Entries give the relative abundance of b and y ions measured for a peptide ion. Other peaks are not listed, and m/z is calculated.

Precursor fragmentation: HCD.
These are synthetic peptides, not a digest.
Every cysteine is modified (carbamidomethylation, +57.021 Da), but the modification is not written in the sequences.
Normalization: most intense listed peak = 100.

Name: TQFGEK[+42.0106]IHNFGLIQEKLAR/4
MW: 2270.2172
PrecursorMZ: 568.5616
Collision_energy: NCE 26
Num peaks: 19
230.114 19 b2
359.240 2 y3
372.722 1 y6²⁺
429.264 2 y7²⁺
475.937 2 y12³⁺
513.632 2 y13³⁺
570.333 4 y14³⁺
587.851 1 y10²⁺
613.348 3 y15³⁺
616.378 3 y5
632.355 29 y16³⁺
644.872 3 y11²⁺
681.378 100 y17³⁺
713.402 7 y12²⁺
744.436 4 y6
769.944 3 y13²⁺
854.996 2 y14²⁺
857.520 1 y7
948.029 2 y16²⁺

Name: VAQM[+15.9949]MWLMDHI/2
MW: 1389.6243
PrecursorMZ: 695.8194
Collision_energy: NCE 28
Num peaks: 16
132.102 7 y1
171.113 40 b2
269.161 38 y2
299.171 36 b3
384.188 33 y3
446.207 18 b4
515.228 71 y4
546.737 15 y8²⁺
610.767 32 y9²⁺
628.312 81 y5
646.285 19 y10²⁺
814.392 100 y6
945.432 88 y7
1092.468 73 y8
1220.526 21 y9
1291.563 20 y10

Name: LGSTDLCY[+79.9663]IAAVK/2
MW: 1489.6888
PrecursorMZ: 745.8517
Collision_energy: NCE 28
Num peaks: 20
147.113 24 y1
171.113 20 b2
246.181 25 y2
258.145 15 b3
317.218 20 y3
388.255 22 y4
474.219 15 b5
501.340 6 y5
509.246 16 y8²⁺
566.759 6 y9²⁺
617.283 14 y10²⁺
689.310 17 y12²⁺
744.369 28 y6
904.400 100 y7
1017.484 56 y8
1132.511 70 y9
1233.558 21 y10
1245.522 5 b11
1320.591 5 y11
1377.612 18 y12

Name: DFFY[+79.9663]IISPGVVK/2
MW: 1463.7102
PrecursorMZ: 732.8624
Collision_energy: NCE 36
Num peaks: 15
147.113 11 y1
246.181 22 y2
263.103 56 b2
345.250 3 y3
402.271 7 y4
410.171 21 b3
499.324 100 y5
586.356 66 y6
601.815 2 y10²⁺
653.201 32 b4
699.440 27 y7
766.285 3 b5
812.524 29 y8
1055.554 25 y9
1202.622 3 y10

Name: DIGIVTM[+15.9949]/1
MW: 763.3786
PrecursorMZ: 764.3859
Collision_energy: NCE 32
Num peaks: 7
166.053 54 y1
229.118 18 b2
267.101 69 y2
286.140 100 b3
366.169 17 y3
399.224 47 b4
498.292 9 b5

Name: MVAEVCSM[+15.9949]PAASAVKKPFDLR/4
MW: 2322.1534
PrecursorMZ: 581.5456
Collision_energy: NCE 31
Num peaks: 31
175.119 9 y1
231.116 19 b2
288.203 18 y2
302.153 6 b3
324.179 3 y5²⁺
431.196 10 b4
467.273 11 y13³⁺
516.285 3 y14³⁺
530.264 7 b5
537.327 2 y9²⁺
550.298 1 y4
598.639 8 y16³⁺
616.362 18 y11²⁺
631.662 3 y17³⁺
647.351 33 y5
651.880 8 y12²⁺
698.355 1 y19³⁺
700.406 100 y13²⁺
731.378 3 y20³⁺
773.924 7 y14²⁺
775.446 13 y6
777.327 2 b7
817.440 16 y15²⁺
897.456 14 y16²⁺
903.541 9 y7
946.990 5 y17²⁺
1002.609 4 y8
1073.647 2 y9
1160.679 3 y10
1231.716 2 y11
1399.806 1 y13

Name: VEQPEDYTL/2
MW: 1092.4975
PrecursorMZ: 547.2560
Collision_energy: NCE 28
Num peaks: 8
132.102 100 y1
229.118 48 b2
233.150 62 y2
357.177 35 b3
698.299 35 b6
737.335 23 y6
861.362 49 b7
962.410 8 b8